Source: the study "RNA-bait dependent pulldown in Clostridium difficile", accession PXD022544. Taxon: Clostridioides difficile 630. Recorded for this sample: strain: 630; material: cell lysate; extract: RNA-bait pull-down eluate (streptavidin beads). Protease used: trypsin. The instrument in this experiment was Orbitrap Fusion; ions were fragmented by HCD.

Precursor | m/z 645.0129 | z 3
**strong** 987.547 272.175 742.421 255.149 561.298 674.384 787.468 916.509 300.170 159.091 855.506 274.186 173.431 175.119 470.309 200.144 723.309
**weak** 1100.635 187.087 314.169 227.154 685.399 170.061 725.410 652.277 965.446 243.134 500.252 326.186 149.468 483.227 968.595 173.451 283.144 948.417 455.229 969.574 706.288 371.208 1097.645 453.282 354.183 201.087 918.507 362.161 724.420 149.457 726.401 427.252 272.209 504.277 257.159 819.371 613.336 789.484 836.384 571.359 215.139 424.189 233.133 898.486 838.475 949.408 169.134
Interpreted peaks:
y1 +R 175.119
y2 +V 274.186
y4 +PV 470.309
y5 +T 571.359
y6 +N 685.399
y7 +G 742.421
y8 +I 855.506
y9 +L 968.595
y10 +E 1097.645
b3 +M(ox)LY 424.189
b5 +NN 652.277
b6 +A 723.309
b7 +L 836.384
b8 +E 965.446
y2-NH3 257.159
y4-NH3 453.282
y7-H2O 724.420
y8-NH3 838.475
b6-NH3 706.288
b7-NH3 819.371
b8-NH3 948.417
a2 233.133
internal-ALE 314.169
Interpretation: M(ox)LYNNALELIGNTPVVR (99%)
PTMs: oxidation on M1
Monoisotopic mass: 1932.0139 Da
Backbone bonds with an ion: 12 of 16
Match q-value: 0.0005
Species: Clostridioides difficile
Observed mass: 1932.017 Da
Order taken from the database: M1-Y3, P14-V15